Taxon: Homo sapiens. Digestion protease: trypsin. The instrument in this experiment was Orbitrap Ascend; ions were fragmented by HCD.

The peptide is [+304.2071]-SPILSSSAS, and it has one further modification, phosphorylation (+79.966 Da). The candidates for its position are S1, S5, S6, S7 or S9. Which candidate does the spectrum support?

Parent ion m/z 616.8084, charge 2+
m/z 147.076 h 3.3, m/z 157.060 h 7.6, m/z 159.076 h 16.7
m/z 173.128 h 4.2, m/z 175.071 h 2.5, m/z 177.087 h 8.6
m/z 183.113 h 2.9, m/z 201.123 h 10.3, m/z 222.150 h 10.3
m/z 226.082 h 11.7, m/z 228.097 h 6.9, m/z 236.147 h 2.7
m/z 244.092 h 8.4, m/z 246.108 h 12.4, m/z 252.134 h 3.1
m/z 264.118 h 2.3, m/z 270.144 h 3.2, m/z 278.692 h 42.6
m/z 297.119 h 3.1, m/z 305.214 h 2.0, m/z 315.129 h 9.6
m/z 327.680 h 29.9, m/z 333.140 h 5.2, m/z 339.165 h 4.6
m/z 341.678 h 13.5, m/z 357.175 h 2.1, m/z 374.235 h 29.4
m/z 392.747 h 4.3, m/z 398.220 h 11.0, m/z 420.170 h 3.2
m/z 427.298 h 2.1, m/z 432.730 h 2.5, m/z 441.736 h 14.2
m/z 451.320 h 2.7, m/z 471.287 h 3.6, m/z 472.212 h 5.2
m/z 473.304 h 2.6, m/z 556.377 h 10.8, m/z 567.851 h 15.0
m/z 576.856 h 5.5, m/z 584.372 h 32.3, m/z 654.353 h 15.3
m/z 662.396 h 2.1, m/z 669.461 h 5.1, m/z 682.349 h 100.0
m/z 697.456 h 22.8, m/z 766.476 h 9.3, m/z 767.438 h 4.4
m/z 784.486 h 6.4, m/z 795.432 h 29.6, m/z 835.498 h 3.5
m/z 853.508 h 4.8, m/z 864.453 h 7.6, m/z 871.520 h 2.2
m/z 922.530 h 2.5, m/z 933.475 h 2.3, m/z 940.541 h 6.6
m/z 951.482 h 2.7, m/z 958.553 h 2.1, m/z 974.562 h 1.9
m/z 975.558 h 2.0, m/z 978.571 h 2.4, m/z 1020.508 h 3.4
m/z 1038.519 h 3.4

Localization to S1 is in line with b1 at 472.212, b3 at 682.349 and b4 at 795.432; localization to S5 is not. S1 fits b1 at 472.212, b3 at 682.349 and b4 at 795.432; the alternative, S6, fails to. Checked against b1 at 472.212, b3 at 682.349 and b4 at 795.432: S1 fits, no fit for S7. Assigned site S1: [+304.2071]-S[+79.9663]PILSSSAS.

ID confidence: 99%
Fragment ions: {"682.349": "b3", "584.372": "b3-H3PO4", "795.432": "b4", "697.456": "b4-H3PO4", "159.076": "y2-H2O", "654.353": "a3", "246.108": "y3-H2O", "201.123": "internal LS", "177.087": "y2", "864.453": "b5-H2O", "157.060": "internal SS-H2O", "784.486": "b5-H3PO4", "333.140": "y4-H2O", "472.212": "b1", "767.438": "a4", "173.128": "internal LS-CO", "471.287": "b2-H3PO4", "1038.519": "b7-H2O", "147.076": "internal SS-CO", "420.170": "y5-H2O", "183.113": "internal LS-H2O", "951.482": "b6-H2O", "175.071": "internal SS", "264.118": "y3", "871.520": "b6-H3PO4", "958.553": "b7-H3PO4", "305.214": "cleaved tag"}